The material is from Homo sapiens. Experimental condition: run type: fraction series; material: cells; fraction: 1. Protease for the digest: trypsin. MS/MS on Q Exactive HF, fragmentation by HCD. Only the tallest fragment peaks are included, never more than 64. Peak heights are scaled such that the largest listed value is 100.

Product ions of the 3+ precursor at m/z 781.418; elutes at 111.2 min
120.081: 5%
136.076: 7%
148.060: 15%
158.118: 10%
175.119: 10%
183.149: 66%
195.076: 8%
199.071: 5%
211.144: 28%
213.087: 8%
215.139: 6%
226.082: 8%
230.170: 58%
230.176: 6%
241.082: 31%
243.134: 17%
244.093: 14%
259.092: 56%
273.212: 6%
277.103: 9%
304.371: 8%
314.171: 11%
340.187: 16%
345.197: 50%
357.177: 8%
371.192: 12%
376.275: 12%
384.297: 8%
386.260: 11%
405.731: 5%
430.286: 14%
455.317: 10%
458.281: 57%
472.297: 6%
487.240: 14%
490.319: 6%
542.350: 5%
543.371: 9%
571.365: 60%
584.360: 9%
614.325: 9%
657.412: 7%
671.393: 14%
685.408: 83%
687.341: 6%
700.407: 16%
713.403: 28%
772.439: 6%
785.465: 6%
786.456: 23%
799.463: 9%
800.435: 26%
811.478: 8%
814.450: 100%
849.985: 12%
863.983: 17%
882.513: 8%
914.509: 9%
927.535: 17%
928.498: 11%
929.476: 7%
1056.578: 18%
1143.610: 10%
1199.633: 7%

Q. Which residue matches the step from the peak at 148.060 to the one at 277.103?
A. Subtraction gives 129.043, which matches the residue mass of glutamate (E) (129.043).

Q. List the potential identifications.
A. (tmt)-DLLNELESPK(tmt)EEPIEE (prob. 99%)

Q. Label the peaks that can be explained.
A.
* 148.060 = y1
* 277.103 = y2
* 487.240 = y4
* 1199.633 = y8
* 345.197 = b1
* 458.281 = b2
* 571.365 = b3
* 685.408 = b4
* 814.450 = b5
* 927.535 = b6
* 1056.578 = b7
* 1143.610 = b8
* 799.463 = b10++
* 863.983 = b11++
* 928.498 = b12++
* 259.092 = y2-H2O
* 430.286 = a2
* 543.371 = a3
* 657.412 = a4
* 786.456 = a5
* 183.149 = internal PI-CO
* 211.144 = internal PI
* 215.139 = internal EL-CO
* 226.082 = internal NE-H2O
* 243.134 = internal EL
* 244.093 = internal NE
* 340.187 = internal EPI
* 357.177 = internal LNE
* 455.317 = internal PK(tmt)
* 542.350 = internal SPK(tmt)
* 584.360 = internal PK(tmt)E
* 671.393 = internal ESPK(tmt)
* 713.403 = internal PK(tmt)EE
* 230.170 = intact tag

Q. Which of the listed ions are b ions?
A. b1, b2, b3, b4, b5, b6, b7, b8, b10, b11 and b12.